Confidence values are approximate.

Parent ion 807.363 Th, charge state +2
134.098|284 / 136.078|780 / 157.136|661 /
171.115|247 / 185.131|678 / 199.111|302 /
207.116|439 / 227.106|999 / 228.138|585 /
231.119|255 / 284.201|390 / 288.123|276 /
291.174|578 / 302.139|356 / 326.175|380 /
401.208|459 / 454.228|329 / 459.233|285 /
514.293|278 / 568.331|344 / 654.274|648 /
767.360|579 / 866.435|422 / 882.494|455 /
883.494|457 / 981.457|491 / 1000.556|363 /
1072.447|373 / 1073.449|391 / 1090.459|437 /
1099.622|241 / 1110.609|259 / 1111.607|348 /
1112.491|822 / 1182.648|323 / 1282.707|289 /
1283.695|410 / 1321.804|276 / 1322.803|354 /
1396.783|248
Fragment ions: y5 (654.274) | y6 +L (767.360) | y7 +V (866.435) | y8 +D (981.457) | y9 +M (1112.491) | a3 (288.123)
Call: EGESVMDVLGDFC[Carbamidomethyl]R (0.90)
Modifications: carbamidomethylation on C13
Elemental formula: C66H104N18O25S2
Calculated monoisotopic mass: 1612.6861 Da
Share of listed intensity explained: 19%
Bond coverage: 5 of 13
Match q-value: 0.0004
Probable second peptide in the scan: AYATHEGDTGSPEVQIAVLTADINSLNGHLK [z=4] - y5 (568.331) | y8 (882.494) | b11 (1090.459) | y10 (1110.609)

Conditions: The sample: material: bacterial cells; medium: meat simulation medium; time: exponential growth phase. Protease used: trypsin. Run on Q Exactive HF-X, fragmented with HCD.